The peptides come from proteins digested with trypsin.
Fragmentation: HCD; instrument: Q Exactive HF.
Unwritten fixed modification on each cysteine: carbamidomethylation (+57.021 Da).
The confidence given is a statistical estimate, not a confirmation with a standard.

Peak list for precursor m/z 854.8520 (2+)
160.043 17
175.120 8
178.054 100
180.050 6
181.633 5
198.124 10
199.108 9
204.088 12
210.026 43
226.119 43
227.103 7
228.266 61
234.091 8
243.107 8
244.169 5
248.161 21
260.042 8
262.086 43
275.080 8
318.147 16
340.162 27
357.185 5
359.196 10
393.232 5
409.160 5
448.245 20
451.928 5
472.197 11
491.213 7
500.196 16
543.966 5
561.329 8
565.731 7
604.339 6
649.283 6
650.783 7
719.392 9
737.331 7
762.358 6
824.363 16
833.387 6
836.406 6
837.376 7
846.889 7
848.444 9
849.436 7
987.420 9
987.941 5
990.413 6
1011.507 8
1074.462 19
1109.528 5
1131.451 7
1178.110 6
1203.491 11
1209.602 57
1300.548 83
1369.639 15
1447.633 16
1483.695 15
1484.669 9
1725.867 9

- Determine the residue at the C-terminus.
  Arginine (R)

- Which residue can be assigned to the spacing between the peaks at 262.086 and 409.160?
  It works out to 147.074, which fits phenylalanine (F) (residue mass 147.068).

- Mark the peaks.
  [(175.120, "y1+"), (234.091, "a2+"), (262.086, "b2+"), (409.160, "b3+"), (448.245, "y4+"), (650.783, "y11++"), (737.331, "y6+"), (824.363, "y7+"), (987.420, "y8+"), (1074.462, "y9+"), (1203.491, "y10+"), (1300.548, "y11+"), (1447.633, "y12+")]

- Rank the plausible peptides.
  TCFPESYSCESSVR
Match confidence: 0.99

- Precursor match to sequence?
  The m/z calculates to 854.8507, so the error is +1.5 ppm.

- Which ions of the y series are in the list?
  y1, y4, y6, y7, y8, y9, y10, y11 and y12.

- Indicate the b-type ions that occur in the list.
  b2 and b3.